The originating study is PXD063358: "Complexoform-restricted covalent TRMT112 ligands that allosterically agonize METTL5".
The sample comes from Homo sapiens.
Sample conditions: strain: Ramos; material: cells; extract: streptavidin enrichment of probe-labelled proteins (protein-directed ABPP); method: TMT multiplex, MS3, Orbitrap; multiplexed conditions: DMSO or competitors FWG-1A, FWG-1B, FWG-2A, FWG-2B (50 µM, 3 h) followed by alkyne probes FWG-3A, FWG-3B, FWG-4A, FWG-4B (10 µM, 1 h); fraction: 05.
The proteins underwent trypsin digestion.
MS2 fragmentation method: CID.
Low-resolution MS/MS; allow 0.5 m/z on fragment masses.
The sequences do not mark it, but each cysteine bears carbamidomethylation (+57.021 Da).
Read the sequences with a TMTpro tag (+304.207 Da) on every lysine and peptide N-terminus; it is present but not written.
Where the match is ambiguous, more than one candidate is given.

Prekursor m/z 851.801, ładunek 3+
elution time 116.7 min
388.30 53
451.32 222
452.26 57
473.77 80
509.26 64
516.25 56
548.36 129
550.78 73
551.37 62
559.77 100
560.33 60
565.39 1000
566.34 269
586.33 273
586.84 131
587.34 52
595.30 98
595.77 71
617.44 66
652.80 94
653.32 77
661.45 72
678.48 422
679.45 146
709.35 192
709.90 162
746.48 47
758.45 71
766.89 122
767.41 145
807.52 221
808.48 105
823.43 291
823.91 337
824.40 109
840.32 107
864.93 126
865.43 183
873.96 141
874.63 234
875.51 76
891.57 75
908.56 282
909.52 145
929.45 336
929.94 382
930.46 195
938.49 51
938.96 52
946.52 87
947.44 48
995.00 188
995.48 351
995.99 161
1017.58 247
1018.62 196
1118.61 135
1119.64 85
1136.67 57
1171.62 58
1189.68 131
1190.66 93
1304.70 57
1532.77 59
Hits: {"QALEEAATADLDITEINK": "99%"}
Modifications: only the fixed ones
Calculated mass: 2552.3831 Da
Share of listed intensity explained: 70%
Bonds covered: 15 of 17
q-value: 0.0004
Protein match: Borealin (CDCA8, Q53HL2)
Location: 81-98
Observed mass: 2552.381 Da
Ions assigned:
y2: 565.39
y3: 678.48
b16++: 995.48
b13++: 823.91
b15-H2O++ or b6-NH3: 929.45
y5: 908.56
b9-H2O++: 586.33
y2 13C: 566.34
b7: 1017.58
y1: 451.32
y4: 807.52
b7 13C: 1018.62
b11++ or y10-H2O++: 709.35
y3 13C: 679.45
y5 13C: 909.52
b14++: 873.96
b8: 1118.61
b9: 1189.68
y2-NH3: 548.36
b14-H2O++: 864.93
b12++: 766.89
y13++: 840.32
y4 13C: 808.48
b9++: 595.30
b10++: 652.80
b9 13C: 1190.66
b6: 946.52
b6++: 473.77
b5: 875.51
y5-NH3: 891.57
y3-NH3: 661.45
b3: 617.44
b7++: 509.26
b12: 1532.77
b9-H2O: 1171.62
y1 13C: 452.26
b10: 1304.70
y7: 1136.67
b15++: 938.96
b6 13C: 947.44
b4: 746.48